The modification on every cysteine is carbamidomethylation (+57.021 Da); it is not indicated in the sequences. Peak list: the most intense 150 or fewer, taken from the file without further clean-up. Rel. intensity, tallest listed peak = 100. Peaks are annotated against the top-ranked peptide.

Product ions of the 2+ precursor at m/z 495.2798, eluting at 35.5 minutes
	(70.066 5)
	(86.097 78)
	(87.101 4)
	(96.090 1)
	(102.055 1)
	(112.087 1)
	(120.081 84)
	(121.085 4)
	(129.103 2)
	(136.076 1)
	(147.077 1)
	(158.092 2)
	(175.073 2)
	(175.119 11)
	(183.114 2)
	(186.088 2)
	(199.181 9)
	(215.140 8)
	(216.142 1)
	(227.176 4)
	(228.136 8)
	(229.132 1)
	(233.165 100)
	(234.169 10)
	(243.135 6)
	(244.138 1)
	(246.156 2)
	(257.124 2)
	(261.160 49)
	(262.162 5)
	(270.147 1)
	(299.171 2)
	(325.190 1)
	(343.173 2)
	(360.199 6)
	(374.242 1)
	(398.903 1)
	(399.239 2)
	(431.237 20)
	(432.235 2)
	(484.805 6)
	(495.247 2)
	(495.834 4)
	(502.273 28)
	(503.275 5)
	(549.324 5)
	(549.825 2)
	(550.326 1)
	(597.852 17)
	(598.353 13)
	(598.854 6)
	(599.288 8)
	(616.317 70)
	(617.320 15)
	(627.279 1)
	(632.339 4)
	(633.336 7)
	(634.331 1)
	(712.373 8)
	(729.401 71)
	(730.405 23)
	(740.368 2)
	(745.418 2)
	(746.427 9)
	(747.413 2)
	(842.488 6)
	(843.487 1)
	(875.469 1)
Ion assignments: 175.119 y1 | 246.156 y2 | 360.199 y3 | 431.237 y4 | 502.273 y5 | 616.317 y6 | 729.401 y7 | 842.488 y8 | 261.160 b2 | 374.242 b3 | 158.092 y1-NH3 | 229.132 y2-NH3 | 343.173 y3-NH3 | 599.288 y6-NH3 | 712.373 y7-NH3 | 233.165 a2 | 186.088 int NA | 199.181 int LL-CO | 227.176 int LL | 228.136 int LN | 257.124 int NAA | 299.171 int LNA | 86.097 imm L/I | 112.087 imm R-NH3 | 120.081 imm F | 87.101 imm L/I+i | 121.085 imm F+i | 234.169 a2+i | 262.162 b2+i | 503.275 y5+i | 617.320 y6+i | 730.405 y7+i | 843.487 y8+i
Possible sequences:
  FLLNAANAR (confident, 99%)
Mods: none | Chemical formula: C44H72N14O12 | Matched intensity: 84% | Backbone bonds with an ion: 8 of 8

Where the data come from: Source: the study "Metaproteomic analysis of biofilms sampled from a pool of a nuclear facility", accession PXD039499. Experimental condition: organism: biofilm bacterial community (Sphingomonas, Caulobacter, Acidovorax); material: biofilm scraped from pool wall; setting: storage pool for radioactive materials in a nuclear facility. The digesting enzyme was trypsin. The spectra were recorded on Q Exactive HF.